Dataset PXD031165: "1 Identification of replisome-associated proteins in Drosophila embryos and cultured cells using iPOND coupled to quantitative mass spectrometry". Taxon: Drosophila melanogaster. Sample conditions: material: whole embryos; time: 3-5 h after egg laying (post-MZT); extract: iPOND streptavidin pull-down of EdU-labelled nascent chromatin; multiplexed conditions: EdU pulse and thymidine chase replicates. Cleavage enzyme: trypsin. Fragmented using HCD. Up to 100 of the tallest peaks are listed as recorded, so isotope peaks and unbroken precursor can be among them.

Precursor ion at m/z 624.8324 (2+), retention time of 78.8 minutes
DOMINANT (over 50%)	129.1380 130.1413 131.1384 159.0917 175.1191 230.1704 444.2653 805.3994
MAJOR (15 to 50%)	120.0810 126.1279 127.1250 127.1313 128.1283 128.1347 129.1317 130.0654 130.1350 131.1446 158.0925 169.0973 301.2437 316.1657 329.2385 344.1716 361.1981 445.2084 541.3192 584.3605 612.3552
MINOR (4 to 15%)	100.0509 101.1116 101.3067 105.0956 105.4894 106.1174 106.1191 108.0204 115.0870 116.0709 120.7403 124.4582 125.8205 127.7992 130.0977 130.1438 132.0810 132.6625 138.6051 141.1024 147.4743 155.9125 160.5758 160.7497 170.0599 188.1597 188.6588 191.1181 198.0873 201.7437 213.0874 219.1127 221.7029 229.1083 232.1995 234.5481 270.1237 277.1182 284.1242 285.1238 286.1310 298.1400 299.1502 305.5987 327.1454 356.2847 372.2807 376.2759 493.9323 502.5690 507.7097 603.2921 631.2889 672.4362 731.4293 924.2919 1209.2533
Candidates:
  (+229.16)-VDPAFEWR, near certain
Calculated mass: 1247.6502 Da | Precursor error: +0.1 ppm | Explained intensity: 78% | Cleavages seen: 6 of 7 | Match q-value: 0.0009 | Protein match: Hpr1 (Hpr1, Q9VNI8) | Position in protein: 490-497 | Protein's organism: Drosophila melanogaster
Interpreted peaks: imm. F at 120.0810, reporter ion at 126.1279, reporter ion at 127.1250, reporter ion at 127.1313, reporter ion at 128.1283, reporter ion at 128.1347, reporter ion at 129.1317, reporter ion at 129.1380, reporter ion at 130.1350, reporter ion at 130.1413, reporter ion at 130.1438, reporter ion at 131.1384, reporter ion at 131.1446, internal-PA-CO at 141.1024, y1-NH3 at 158.0925, imm. W at 159.0917, internal-PA at 169.0973, y1 at 175.1191, internal-AF-CO at 191.1181, internal-DP at 213.0874, internal-AF at 219.1127, intact tag at 230.1704, internal-FE at 277.1182, internal-DPA at 284.1242, a1 at 301.2437, internal-PAF at 316.1657, b1 at 329.2385, y2-NH3 at 344.1716, y2 at 361.1981, b2 at 444.2653, internal-PAFE at 445.2084, b3 at 541.3192, a4 at 584.3605, b4 at 612.3552, internal-PAFEW at 631.2889, y6 at 805.3994